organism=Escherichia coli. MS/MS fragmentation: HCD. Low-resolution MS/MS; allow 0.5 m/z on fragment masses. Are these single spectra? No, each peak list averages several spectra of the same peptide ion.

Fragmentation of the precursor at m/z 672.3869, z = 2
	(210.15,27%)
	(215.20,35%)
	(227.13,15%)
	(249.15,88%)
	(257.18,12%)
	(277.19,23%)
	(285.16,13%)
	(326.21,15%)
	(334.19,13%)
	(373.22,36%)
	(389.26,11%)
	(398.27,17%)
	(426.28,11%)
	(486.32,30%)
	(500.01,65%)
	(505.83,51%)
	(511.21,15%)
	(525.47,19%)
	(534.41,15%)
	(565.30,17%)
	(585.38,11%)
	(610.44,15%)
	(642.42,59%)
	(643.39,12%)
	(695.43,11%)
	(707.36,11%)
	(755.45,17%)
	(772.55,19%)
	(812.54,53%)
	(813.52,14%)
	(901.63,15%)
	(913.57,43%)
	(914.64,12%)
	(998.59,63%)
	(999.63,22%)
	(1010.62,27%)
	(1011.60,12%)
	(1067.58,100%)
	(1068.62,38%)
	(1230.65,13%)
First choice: LYGPTGIGVL[+6.0201]YGK [high, 99%]
Molecular formula: C58[13C]6H100N14O17
Cleavages seen: 9 of 12
Source protein: Cysteine desulfurase CsdA (csdA, Q46925)
Protein positions: 223-235
Residues the ladder does not order: L10-K13
Peaks accounted for:
a2	249.15
b2	277.19
b3	334.19
y4	486.32
y10++	505.83
y11-H2O++	525.47
y11++	534.41
y5	585.38
y6	642.42
y6 M+1	643.39
y7	755.45
y8	812.54
y8 M+1	813.52
y9	913.57
y9 M+1	914.64
y10	1010.62
y10 M+1	1011.60
y11	1067.58
y11 M+1	1068.62
y12	1230.65